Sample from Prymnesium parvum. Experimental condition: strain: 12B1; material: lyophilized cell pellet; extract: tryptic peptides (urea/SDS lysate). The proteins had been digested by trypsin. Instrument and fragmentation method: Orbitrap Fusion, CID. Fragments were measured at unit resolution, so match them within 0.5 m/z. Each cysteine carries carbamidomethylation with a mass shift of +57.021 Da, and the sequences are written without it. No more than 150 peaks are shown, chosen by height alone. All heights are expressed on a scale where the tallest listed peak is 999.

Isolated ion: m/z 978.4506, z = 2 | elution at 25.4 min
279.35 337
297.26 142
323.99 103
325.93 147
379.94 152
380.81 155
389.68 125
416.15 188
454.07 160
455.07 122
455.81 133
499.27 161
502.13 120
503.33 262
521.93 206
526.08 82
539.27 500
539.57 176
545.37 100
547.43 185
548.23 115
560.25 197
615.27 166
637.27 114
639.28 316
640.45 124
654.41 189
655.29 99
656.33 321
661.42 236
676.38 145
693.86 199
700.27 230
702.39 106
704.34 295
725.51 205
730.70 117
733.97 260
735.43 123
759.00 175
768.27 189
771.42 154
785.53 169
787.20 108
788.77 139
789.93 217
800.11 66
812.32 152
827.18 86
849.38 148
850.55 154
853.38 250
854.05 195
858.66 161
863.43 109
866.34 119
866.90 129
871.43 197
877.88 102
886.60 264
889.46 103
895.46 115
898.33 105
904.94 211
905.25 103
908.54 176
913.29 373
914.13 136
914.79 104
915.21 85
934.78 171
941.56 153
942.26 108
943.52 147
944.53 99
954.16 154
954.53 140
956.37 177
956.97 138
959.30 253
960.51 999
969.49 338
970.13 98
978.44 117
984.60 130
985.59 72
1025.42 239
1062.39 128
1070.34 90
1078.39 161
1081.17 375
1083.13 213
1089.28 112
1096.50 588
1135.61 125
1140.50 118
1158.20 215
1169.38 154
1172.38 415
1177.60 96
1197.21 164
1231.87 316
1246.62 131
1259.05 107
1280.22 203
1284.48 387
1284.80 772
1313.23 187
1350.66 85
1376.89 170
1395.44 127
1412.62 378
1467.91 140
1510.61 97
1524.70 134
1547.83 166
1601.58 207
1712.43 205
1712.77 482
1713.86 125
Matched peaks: 539.27 -> y5, 654.41 -> y6, 853.38 -> y9, 954.53 -> y10, 1025.42 -> y11, 1096.50 -> y12, 1284.80 -> y14, 1412.62 -> y15, 771.42 -> y16²⁺, 1712.77 -> b20, 637.27 -> y6-NH3, 1524.70 -> y16-NH3, 913.29 -> b11-H2O, 969.49 -> parent-H2O²⁺, 914.13 -> b11-H2O iso1, 1713.86 -> b20 iso1
Possible peptides:
1. SAAGGAEQSTAATGAADSAHPK: confident
Modified residues: none; Calculated mass: 1954.8981 Da; Error: -5.8 ppm; Explained intensity: 22%; Bond coverage: 10 of 21; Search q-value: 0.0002; From protein: Uncharacterized protein (AB1Y20_005820, A0AB34J338); Protein's organism: Prymnesium parvum; Order not fixed by the main ion series: S1-A6, S9-T10, G14-A16, S18-H20, P21-K22